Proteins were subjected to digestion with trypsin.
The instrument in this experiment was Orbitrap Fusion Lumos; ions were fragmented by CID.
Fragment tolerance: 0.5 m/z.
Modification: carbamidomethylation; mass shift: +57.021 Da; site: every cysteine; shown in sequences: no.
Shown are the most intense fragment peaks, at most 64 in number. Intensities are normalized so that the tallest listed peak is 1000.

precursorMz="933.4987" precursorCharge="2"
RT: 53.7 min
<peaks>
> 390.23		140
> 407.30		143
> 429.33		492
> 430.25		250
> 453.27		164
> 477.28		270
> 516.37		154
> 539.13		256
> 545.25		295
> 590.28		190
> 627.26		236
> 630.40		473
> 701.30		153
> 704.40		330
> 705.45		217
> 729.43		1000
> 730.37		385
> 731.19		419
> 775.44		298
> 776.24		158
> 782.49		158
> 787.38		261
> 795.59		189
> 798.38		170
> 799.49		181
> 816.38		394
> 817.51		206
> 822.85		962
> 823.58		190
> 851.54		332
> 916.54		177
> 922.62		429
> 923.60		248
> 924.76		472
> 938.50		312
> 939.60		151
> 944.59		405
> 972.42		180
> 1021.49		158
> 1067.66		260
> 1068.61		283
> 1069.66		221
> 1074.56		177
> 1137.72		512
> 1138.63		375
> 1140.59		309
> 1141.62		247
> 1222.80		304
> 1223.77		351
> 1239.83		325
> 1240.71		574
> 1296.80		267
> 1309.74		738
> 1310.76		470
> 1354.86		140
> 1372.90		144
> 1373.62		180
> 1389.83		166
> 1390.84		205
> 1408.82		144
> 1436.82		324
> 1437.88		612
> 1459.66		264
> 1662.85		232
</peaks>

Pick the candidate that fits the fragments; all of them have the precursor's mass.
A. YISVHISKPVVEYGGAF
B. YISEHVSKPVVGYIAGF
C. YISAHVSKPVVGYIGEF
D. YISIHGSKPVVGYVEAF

The answer is B. The b and y ion matches total 5 for A, 17 for B, 3 for C and 6 for D.

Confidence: very high, 99%
Fragment ions:
| m/z | ion |
|---|---|
| 407.30 | y4 |
| 627.26 | y6 |
| 922.62 | y9 |
| 1137.72 | y11 |
| 795.59 | y15++ |
| 630.40 | b5 |
| 729.43 | b6 |
| 816.38 | b7 |
| 944.59 | b8 |
| 1140.59 | b10 |
| 1239.83 | b11 |
| 1296.80 | b12 |
| 798.38 | b7-H2O |
| 799.49 | b7-NH3 |
| 916.54 | a8 |
| 924.76 | prec-H2O++ |
| 730.37 | b6 isotope |
| 817.51 | b7 isotope |
| 923.60 | y9 isotope |
| 1138.63 | y11 isotope |
| 1141.62 | b10 isotope |